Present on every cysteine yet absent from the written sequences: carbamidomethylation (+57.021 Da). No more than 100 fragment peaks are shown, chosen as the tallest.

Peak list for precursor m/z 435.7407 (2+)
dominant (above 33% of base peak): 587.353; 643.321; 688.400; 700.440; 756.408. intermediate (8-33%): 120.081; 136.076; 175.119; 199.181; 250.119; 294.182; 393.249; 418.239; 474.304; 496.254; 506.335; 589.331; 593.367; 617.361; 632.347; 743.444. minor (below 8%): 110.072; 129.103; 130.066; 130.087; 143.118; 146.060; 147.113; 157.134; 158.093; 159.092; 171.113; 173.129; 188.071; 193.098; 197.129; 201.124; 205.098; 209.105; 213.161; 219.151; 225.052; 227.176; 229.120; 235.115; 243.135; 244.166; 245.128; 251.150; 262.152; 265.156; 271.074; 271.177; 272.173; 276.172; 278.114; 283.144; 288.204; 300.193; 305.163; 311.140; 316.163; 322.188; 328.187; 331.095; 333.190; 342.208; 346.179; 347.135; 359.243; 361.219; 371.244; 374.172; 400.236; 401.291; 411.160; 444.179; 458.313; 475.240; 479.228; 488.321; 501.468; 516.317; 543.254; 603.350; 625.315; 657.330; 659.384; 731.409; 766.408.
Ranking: {"NYSLVFK": "98%"}
Precursor error: +2.5 ppm; Explained intensity: 17%; Bond coverage: 5 of 6; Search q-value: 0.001; Protein's organism: Toxoplasma gondii
Peaks accounted for:
147.11 y1
294.18 y2
393.25 y3
506.34 y4
593.37 y5
278.11 b2
129.10 y1-H2O
130.09 y1-NH3
276.17 y2-H2O
488.32 y4-H2O
347.14 b3-H2O
250.12 a2
120.08 imm F
136.08 imm Y

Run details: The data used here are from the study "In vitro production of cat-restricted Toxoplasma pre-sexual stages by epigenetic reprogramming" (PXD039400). Organisms in this study: Homo sapiens and Toxoplasma gondii RH. Proteins were subjected to digestion with trypsin. Source instrument: Q Exactive HF.